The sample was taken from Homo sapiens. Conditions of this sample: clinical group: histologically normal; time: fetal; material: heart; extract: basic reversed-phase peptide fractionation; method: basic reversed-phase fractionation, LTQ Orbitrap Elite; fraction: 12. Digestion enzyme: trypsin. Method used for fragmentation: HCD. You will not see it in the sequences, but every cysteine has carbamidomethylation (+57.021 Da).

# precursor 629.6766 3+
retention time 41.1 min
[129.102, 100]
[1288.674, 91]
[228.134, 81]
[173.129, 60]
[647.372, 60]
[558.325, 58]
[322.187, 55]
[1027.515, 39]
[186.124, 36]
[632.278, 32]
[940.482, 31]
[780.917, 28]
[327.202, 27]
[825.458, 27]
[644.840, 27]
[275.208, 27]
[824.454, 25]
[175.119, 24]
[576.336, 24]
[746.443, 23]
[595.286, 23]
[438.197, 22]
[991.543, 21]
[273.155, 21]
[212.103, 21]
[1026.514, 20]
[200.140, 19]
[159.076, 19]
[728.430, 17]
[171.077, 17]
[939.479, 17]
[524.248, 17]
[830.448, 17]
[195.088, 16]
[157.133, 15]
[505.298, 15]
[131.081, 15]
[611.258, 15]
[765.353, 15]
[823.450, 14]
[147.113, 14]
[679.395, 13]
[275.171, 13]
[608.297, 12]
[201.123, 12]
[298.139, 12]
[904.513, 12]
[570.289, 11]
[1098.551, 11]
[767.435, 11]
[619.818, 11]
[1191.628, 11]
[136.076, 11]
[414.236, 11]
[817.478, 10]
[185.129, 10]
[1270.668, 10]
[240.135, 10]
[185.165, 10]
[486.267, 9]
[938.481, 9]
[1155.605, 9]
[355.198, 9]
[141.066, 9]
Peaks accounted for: y1 +K = 147.11, y2 +K = 275.21, y4 +TE = 505.30, y5 +A = 576.34, y6 +A = 647.37, y7 +V = 746.44, y8 +A = 817.48, y9 +S = 904.51, y10 +S = 991.54, y12 +AE = 1191.63, y13 +P = 1288.67, y13(2+) = 644.84, y16(2+) +SGK = 780.92, y17(2+) +V = 830.45, b2 +(+43.01)-AL = 228.13, b3 +V = 327.20, b4 +S = 414.24, b8 = 767.44, y1-H2O = 129.10, y5-H2O = 558.33, y7-H2O = 728.43, y13-H2O = 1270.67, a2 = 200.14, int. SA-CO = 131.08, int. SA-H2O = 141.07, int. SA = 159.08, int. GK = 186.12, int. SGK = 273.16, int. PAE = 298.14
Putative IDs:
1) (+43.01)-ALVSGKPAESSAVAATEKK	99%
Error: -1.6 ppm; Backbone bonds with an ion: 15 of 18; Organism: Homo sapiens